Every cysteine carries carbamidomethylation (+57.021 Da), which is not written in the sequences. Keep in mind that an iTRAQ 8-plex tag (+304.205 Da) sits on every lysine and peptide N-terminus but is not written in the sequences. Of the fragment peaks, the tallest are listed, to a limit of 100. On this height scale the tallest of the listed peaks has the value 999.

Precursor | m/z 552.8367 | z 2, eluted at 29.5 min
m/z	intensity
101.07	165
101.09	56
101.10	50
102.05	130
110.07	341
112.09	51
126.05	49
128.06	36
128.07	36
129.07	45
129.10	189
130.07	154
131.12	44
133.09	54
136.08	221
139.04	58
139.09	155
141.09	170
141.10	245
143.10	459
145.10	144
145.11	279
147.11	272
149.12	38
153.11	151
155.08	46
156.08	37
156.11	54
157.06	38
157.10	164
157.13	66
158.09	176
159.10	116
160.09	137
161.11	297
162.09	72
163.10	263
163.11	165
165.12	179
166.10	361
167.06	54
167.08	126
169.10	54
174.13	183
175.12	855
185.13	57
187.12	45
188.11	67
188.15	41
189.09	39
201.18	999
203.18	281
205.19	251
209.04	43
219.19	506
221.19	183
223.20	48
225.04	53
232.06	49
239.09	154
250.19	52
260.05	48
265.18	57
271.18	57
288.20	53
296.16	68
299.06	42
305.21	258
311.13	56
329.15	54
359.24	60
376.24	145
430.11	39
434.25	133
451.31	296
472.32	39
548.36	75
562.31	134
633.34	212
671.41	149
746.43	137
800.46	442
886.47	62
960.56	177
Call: EQAIALR, probability 99%
Modifications: only the fixed ones; Calculated monoisotopic mass: 1103.6606 Da; Precursor mass error: -1.6 ppm; Bonds covered: 6 of 6; Measured neutral mass: 1103.659 Da; Order taken from the database: none
Fragment matches:
- 175.12: y1
- 288.20: y2
- 359.24: y3
- 472.32: y4
- 671.41: y6
- 434.25: b1
- 562.31: b2
- 633.34: b3
- 746.43: b4
- 158.09: y1-NH3
- 271.18: y2-NH3
- 101.07: imm. Q
- 102.05: imm. E
- 112.09: imm. R-NH3
- 305.21: tag ion

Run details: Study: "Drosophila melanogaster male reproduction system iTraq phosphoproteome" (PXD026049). The sample material stems from Drosophila melanogaster. The sample: material: male reproductive system (testis, accessory gland, ejaculatory duct, ejaculatory bulb); extract: TiO2 phosphopeptide enrichment; mixed conditions: Wolbachia wMel-infected and uninfected males, 3 replicates each. Protein cleavage by trypsin. Spectra from Q Exactive HF, fragmentation method HCD.